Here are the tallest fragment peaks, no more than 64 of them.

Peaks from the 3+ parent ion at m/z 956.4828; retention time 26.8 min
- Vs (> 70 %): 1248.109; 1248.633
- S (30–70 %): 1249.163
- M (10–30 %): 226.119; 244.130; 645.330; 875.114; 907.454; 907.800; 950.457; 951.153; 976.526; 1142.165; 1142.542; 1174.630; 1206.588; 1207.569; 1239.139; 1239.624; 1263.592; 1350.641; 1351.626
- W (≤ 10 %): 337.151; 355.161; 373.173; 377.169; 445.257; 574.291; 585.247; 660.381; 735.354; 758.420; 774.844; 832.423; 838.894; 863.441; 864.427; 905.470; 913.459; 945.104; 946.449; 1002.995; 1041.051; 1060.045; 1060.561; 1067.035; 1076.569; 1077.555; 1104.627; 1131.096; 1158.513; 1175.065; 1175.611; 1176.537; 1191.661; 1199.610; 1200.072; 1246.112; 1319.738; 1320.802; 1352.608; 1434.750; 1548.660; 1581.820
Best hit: [+42.0106]-SDKPDMAEIEKFDKSKLKKTETQE
Reliability: confident
Mods: acetylation on the N-terminus; Formula: C123H203N31O45S; Theoretical neutral mass: 2866.4270 Da; Bonds covered: 17 of 23; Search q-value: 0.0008; From protein: Thymosin beta-4 (TMSB4X, P62328); Position in protein: 2-25; Protein's organism: Homo sapiens; Precursor neutral mass: 2866.427 Da
Annotation:
b3-H2O+: 355.161
b3+: 373.173
y3+: 377.169
b5+: 585.247
y11++: 660.381
y6+: 735.354
b13++: 774.844
y21+++: 832.423
b14++: 838.894
y7+: 863.441
y23+++: 913.459
b16++: 946.449
prec-H2O+++: 950.457
y8+: 976.526
b17++: 1002.995
y17++: 1041.051
b18++: 1067.035
y18++: 1076.569
y9+: 1104.627
b19++: 1131.096
b10+: 1158.513
y10-NH3+: 1174.630
y10+: 1191.661
y20++: 1199.610
y21-H2O++: 1239.139
y21-NH3++: 1239.624
b21++: 1246.112
y21++: 1248.109
y11+: 1319.738
y12+: 1434.750
b13+: 1548.660
y13+: 1581.820

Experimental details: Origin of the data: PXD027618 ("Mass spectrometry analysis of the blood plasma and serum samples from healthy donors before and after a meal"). Sample source (organism): Homo sapiens. Conditions of this sample: material: blood serum; clinical group: healthy; extract: endogenous peptides (below 10 kDa ultrafiltrate, C18 desalted). The peptides went into the measurement without being digested by a protease. Instrument: Q Exactive HF.